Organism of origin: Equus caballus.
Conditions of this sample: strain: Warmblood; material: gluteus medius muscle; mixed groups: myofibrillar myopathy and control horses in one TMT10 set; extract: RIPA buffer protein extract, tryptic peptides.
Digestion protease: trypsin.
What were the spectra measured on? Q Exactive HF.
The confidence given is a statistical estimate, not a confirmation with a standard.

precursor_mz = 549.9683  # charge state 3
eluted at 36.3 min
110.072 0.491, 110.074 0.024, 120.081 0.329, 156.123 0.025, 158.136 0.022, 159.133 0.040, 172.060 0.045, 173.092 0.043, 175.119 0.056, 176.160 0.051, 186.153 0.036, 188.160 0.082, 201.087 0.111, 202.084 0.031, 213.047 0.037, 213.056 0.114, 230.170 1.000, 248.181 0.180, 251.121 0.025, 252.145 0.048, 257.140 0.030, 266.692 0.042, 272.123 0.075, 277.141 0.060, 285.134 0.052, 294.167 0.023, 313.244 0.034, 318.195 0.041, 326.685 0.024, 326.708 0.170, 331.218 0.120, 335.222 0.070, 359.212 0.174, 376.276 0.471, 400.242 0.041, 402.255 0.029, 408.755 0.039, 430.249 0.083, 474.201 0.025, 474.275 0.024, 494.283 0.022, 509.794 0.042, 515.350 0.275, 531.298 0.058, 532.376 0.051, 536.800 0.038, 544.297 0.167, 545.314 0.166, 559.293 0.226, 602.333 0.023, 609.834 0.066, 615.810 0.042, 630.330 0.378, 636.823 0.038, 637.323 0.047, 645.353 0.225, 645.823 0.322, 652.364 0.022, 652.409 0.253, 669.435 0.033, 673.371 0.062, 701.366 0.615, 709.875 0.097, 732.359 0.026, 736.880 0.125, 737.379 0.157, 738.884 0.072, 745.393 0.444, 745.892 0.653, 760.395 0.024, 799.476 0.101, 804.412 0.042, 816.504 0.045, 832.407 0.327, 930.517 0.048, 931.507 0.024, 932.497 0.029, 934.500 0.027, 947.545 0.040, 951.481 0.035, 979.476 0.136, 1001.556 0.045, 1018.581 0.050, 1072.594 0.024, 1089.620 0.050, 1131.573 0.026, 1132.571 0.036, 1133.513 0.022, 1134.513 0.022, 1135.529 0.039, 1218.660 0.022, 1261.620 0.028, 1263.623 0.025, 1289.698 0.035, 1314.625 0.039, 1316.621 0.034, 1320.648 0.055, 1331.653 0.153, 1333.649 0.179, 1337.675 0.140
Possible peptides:
1. [+229.1629]-EAEAAMFHRK[+229.1629]	confident, 99%
Mods: a TMT 6/10/11-plex tag on the N-terminus and a TMT 6/10/11-plex tag on K10 | Chemical formula: C67[13C]8H120N18[15N]2O19S | Monoisotopic mass: 1646.8968 Da | Precursor mass error: -8.3 ppm | Bonds covered: 9 of 9 | Protein match: Pyruvate kinase (PKM, A0A5F5PZ03) | Residues: 450-459 | Measured neutral mass: 1646.883 Da
Interpreted peaks: 110.072 (H immonium), 120.081 (F immonium), 173.092 (AE-CO internal), 201.087 (AE internal), 230.170 (intact tag), 257.140 (FH-CO internal), 266.692 (y2++), 272.123 (AEA internal), 285.134 (FH internal), 294.167 (HR internal), 326.708 (y3-NH3++), 331.218 (a1), 335.222 (y3++), 359.212 (b1), 376.276 (y1), 400.242 (y4-NH3++), 402.255 (a2), 408.755 (y4++), 430.249 (b2), 474.275 (y5++), 509.794 (y6++), 515.350 (y2-NH3), 531.298 (a3), 532.376 (y2), 536.800 (y7-NH3++), 544.297 (p-NH3+++), 545.314 (y7++), 559.293 (b3), 602.333 (a4), 609.834 (y8++), 630.330 (b4), 636.823 (b9++), 637.323 (b9++ iso1), 645.353 (y9++), 652.409 (y3-NH3), 669.435 (y3), 673.371 (a5), 701.366 (b5), 799.476 (y4-NH3), 804.412 (a6), 816.504 (y4), 832.407 (b6), 930.517 (y5-NH3), 931.507 (y5-NH3 iso1), 947.545 (y5), 951.481 (a7), 979.476 (b7), 1001.556 (y6-NH3), 1018.581 (y6), 1072.594 (y7-NH3), 1089.620 (y7), 1218.660 (y8), 1289.698 (y9)